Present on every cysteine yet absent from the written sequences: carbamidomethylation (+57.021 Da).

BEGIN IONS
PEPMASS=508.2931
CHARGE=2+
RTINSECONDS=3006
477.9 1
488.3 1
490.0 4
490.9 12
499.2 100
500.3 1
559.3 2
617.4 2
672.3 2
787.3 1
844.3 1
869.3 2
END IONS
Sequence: EVDKQGIVK
Match probability: 90%
Modifications: none
Monoisotopic mass: 1014.5710 Da
Error: +0.7 ppm
Share of listed intensity explained: 77%
Bond coverage: 0 of 8
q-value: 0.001
Source protein: Xin actin-binding repeat-containing protein 2 (Xirp2, Q4U4S6)
Protein positions: 1710-1718
Protein's organism: Mus musculus
Measured neutral mass: 1014.572 Da
Order not fixed by the main ion series: E1-K9
Peak annotations: 499.2: prec-H2O++

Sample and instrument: Material from Mus musculus was analysed. Digestion was done with trypsin. Spectra from LTQ Orbitrap Velos. Low-resolution MS/MS; allow 0.5 m/z on fragment masses.